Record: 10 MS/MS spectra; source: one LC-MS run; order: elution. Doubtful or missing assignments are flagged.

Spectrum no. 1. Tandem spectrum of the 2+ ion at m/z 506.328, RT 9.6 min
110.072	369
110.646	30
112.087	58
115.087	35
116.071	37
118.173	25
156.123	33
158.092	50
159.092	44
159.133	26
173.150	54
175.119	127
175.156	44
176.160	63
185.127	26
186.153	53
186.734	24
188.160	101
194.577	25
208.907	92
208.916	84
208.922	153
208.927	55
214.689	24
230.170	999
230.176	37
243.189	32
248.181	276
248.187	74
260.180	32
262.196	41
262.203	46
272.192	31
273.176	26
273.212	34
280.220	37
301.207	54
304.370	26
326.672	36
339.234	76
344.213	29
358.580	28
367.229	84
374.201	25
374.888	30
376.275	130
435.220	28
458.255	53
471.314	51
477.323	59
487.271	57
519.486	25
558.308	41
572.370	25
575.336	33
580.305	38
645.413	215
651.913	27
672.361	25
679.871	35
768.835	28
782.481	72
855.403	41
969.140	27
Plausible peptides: unidentified

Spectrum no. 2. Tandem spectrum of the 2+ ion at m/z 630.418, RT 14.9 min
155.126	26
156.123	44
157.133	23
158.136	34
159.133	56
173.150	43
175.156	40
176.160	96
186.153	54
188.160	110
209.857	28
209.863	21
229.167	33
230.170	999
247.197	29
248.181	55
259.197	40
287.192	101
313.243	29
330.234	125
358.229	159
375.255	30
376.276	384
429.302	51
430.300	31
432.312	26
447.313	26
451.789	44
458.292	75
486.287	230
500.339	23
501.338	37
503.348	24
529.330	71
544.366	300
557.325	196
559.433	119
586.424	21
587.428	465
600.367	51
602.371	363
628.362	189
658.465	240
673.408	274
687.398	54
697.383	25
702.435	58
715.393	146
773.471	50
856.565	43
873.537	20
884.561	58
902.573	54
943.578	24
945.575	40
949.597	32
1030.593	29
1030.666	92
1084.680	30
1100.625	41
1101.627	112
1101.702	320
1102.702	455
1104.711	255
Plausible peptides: not identified
A peptide near this m/z would explain some peaks: [TMT6plex]-GAQAASPAK[TMT6plex]/2 at m/z 629.88, with 358.23 -> b2+; 376.28 -> y1+; 447.31 -> y2+; 486.29 -> b3+; 544.37 -> y3+; 557.33 -> b4+; 628.36 -> b5+; 702.44 -> y5+; 715.39 -> b6+; 773.47 -> y6+

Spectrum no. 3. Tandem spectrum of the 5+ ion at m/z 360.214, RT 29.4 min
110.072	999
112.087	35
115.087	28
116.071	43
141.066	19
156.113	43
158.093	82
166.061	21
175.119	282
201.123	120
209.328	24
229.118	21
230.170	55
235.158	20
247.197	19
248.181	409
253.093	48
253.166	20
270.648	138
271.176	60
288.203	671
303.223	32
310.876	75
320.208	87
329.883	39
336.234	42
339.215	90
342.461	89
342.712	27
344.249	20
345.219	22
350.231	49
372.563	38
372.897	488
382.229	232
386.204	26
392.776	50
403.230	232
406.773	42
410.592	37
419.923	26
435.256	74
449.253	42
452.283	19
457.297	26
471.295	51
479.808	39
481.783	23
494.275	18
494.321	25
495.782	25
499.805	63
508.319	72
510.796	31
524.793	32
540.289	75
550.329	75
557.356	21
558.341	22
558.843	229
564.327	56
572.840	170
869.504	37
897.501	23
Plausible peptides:
#1 [TMT6plex]-SGNLDK[TMT6plex]ALHDLR	20%
#2 [TMT6plex]-SGNLDK[TMT6plex]ALDHLR	10%
The peaks leave doubt about the order of one residue pair.
Annotation for the first candidate: 110.07 -> H immonium; 112.09 -> R-NH3 immonium; 158.09 -> y1-NH3+; 175.12 -> y1+; 201.12 -> int(LD-CO); 229.12 -> int(LD); 230.17 -> intact tag; 253.09 -> int(HD); 270.65 -> y4++; 271.18 -> y2-NH3+; 288.20 -> y2+; 386.20 -> y3-NH3+; 403.23 -> y3+; 540.29 -> y4+; 564.33 -> b7-NH3++; 572.84 -> b7++

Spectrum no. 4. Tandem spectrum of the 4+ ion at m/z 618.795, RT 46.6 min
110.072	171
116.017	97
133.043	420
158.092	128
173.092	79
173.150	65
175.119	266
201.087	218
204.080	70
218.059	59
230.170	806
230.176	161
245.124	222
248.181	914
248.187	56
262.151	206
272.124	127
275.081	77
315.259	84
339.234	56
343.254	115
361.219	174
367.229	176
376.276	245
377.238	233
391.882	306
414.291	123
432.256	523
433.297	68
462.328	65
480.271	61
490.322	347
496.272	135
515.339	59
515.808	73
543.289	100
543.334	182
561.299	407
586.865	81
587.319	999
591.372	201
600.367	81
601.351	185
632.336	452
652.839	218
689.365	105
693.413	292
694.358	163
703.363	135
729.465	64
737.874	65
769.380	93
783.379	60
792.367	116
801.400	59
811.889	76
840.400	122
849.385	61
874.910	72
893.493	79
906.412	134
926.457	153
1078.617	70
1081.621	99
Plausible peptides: not identified

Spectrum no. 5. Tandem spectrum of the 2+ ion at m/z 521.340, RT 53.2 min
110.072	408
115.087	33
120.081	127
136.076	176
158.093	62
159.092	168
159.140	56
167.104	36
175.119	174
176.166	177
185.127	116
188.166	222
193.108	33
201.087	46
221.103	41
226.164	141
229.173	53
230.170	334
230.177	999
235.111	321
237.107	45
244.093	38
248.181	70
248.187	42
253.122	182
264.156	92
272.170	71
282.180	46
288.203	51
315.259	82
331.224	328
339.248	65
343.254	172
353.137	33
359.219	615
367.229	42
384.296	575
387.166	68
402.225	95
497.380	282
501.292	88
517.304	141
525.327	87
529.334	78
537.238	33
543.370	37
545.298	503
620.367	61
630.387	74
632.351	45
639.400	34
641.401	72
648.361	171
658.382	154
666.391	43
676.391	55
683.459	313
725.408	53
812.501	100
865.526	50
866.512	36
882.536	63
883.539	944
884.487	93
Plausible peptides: unidentified

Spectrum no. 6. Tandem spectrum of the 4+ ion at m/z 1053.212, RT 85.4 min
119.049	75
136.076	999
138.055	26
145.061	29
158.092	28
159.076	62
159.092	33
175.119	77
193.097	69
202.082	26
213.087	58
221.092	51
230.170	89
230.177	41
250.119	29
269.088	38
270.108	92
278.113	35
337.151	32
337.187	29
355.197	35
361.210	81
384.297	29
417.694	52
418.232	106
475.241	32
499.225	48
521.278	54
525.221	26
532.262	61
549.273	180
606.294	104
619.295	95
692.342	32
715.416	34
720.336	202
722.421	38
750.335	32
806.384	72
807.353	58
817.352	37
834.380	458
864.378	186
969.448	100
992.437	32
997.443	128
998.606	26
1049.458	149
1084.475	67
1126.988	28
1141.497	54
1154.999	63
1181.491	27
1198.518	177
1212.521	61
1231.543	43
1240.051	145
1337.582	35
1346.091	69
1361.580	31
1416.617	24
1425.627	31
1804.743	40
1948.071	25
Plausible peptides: unassigned

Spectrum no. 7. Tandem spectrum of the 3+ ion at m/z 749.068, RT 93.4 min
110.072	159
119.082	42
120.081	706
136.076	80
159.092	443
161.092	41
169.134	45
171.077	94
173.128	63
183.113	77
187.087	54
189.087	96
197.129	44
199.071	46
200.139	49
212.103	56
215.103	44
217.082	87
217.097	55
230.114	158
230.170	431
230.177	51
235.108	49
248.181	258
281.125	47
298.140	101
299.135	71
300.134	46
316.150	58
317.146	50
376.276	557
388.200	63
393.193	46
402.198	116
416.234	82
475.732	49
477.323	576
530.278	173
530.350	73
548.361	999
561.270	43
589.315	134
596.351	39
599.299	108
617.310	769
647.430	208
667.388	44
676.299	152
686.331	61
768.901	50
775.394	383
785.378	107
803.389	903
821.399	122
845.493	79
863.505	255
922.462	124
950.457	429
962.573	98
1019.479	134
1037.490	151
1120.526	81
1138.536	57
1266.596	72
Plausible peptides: none found

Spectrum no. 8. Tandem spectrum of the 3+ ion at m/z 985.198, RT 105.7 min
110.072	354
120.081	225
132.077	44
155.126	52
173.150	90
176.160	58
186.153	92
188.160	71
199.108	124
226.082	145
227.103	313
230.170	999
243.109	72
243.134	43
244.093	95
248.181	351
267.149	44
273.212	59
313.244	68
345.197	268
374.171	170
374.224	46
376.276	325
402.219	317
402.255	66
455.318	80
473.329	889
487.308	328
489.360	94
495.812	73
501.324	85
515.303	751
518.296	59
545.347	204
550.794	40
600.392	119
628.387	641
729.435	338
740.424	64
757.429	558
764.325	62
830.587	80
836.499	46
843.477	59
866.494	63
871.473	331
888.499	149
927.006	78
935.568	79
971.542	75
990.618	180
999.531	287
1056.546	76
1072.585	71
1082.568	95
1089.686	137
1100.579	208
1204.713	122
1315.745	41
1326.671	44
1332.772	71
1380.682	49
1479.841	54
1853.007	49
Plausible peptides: no confident match

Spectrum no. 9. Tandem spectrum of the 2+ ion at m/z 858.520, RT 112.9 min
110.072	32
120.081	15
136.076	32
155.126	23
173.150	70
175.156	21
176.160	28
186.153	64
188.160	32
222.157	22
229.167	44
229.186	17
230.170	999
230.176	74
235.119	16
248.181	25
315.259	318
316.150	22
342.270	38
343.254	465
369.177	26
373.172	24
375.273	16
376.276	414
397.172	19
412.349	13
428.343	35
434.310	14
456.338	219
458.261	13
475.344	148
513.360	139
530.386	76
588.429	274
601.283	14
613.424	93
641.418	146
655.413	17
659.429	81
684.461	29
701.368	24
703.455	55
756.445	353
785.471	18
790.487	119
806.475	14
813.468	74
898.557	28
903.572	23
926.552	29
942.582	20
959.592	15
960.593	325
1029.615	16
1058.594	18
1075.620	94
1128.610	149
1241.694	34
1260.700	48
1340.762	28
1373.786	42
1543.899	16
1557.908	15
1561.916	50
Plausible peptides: no confident match

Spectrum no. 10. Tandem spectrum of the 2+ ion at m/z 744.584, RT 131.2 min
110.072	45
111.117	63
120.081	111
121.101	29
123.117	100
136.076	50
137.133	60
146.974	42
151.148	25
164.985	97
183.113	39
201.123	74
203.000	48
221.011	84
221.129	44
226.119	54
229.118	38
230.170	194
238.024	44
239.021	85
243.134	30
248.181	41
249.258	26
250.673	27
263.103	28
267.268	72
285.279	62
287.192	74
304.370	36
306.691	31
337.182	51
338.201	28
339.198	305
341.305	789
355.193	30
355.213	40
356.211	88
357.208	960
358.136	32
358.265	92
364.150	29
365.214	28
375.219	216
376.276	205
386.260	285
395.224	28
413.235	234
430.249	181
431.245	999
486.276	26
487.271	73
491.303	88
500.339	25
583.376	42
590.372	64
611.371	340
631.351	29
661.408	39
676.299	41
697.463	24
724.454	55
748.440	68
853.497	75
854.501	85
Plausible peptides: none found

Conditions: Origin (species): Homo sapiens. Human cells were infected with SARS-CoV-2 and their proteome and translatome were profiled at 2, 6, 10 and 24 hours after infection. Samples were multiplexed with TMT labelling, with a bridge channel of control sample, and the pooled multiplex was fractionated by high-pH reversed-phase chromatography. Sample conditions: run type: fraction series; material: cells; fraction: 5. Proteins were cut into peptides with trypsin. Instrument: Q Exactive HF, HCD.